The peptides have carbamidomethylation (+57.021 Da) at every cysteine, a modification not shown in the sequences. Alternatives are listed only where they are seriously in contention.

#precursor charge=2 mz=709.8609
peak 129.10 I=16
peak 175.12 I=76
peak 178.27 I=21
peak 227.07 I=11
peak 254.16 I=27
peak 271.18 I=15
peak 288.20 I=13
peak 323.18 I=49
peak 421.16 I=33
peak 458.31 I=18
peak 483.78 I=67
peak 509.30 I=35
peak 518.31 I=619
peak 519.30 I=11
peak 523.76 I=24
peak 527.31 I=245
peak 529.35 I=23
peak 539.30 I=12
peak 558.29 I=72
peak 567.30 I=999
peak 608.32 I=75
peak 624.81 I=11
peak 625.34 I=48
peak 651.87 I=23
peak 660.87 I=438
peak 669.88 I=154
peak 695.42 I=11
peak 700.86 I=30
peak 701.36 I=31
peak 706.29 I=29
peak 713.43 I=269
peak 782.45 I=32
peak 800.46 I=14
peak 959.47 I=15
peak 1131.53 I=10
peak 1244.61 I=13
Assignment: VADPRS[+79.9663]PSAGILR, probability 99%
Modified residues: phosphorylation on S6; Calculated mass: 1417.7079 Da; Bonds covered: 8 of 12; Observed mass: 1417.707 Da; Residues whose order the peaks leave open: V1-A2, P4-R5, P7-S8, G10-I11
Interpreted peaks: y1 (175.12), PR internal (254.16), y2-NH3 (271.18), y2 (288.20), PRS[+79.9663] internal (421.16), y4 (458.31), y10-H3PO4²⁺ (518.31), y5 (529.35), b5 (539.30), y10-H2O²⁺ (558.29), y10²⁺ (567.30), b6-H3PO4 (608.32), y11²⁺ (624.81), precursor-H3PO4²⁺ (660.87), y7-H2O (695.42), precursor-H2O²⁺ (700.86), precursor-H2O²⁺ M+1 (701.36), b6 (706.29), y7 (713.43), y8-H3PO4 (782.45), b11 (1131.53), b12 (1244.61)

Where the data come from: Species in the dataset: Saccharomyces cerevisiae and Homo sapiens. Sample details: extract: phosphopeptides (Fe(III)-IMAC enrichment). Instrument = Orbitrap Fusion Lumos.